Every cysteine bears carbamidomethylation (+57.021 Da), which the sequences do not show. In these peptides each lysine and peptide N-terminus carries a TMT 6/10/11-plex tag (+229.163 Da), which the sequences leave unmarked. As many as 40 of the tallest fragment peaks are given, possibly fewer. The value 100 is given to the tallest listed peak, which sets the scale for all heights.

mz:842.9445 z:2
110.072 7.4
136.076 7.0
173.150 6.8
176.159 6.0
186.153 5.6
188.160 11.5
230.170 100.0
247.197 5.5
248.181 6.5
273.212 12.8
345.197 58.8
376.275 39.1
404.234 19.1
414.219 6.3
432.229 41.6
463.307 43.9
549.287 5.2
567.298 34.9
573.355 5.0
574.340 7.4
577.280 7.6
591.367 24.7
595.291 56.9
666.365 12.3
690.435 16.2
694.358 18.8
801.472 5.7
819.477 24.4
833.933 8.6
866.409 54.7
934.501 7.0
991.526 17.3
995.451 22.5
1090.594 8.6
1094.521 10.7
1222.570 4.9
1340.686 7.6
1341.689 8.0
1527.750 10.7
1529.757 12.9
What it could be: {"DSYVGDEARSK": "90%"}
Modifications: only the fixed ones; Precursor error: -5.3 ppm; Matched intensity: 82%; Bonds covered: 9 of 10; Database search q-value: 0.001; Source protein: Actin, cytoplasmic 1 (Actb, Q3UGS0); Residues: 51-61; Observed mass: 1683.874 Da
Peak identities:
- imm Y, 136.076
- whole tag, 230.170
- b1, 345.197
- y1, 376.275
- a2, 404.234
- b2-H2O, 414.219
- b2, 432.229
- y2, 463.307
- a3, 567.298
- b3-H2O, 577.280
- b3, 595.291
- a4, 666.365
- y4, 690.435
- b4, 694.358
- y5-H2O, 801.472
- y5, 819.477
- precursor-H2O++, 833.933
- b6, 866.409
- y6, 934.501
- y7, 991.526
- b7, 995.451
- y8, 1090.594
- b9, 1222.570
- y10, 1340.686
- y10 iso1, 1341.689

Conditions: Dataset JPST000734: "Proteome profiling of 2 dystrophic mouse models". The origin of the sample is Mus musculus. Conditions of this sample: strain: C57BL/6 background; material: tibialis anterior muscle; health: mixed: healthy and Duchenne muscular dystrophy models; time: 16 weeks of age; multiplexed genotypes: wild type, mdx, mdx52 (3 mice each); fraction: IEF fraction 13. Protease used: trypsin. Acquired on Q Exactive with HCD.